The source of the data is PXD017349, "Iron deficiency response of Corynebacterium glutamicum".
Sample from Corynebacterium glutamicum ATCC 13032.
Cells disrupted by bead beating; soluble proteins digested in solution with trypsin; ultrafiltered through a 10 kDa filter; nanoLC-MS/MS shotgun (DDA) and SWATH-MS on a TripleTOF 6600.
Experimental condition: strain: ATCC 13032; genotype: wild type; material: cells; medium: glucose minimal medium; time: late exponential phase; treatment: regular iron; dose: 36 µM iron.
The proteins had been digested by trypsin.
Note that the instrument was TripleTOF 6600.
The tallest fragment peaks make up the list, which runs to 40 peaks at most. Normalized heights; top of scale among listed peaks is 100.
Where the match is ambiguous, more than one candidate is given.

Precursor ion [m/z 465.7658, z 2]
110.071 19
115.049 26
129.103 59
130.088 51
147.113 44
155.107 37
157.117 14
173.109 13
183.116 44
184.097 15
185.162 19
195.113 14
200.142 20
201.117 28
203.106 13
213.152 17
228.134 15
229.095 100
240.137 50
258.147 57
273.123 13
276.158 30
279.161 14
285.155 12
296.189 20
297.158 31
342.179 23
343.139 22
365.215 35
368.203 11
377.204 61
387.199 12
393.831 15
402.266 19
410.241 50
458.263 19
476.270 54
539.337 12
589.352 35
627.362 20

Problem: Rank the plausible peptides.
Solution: GGNLIVTEK (almost certain)

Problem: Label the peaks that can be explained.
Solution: b2 (115.049); y1-H2O (129.103); y1-NH3 (130.088); y1 (147.113); internal NL-CO (200.142); internal NL (228.134); b3 (229.095); y2-H2O (258.147); y2 (276.158); internal GNL (285.155); b4 (342.179); y3 (377.204); y4-H2O (458.263); y4 (476.270); y5 (589.352)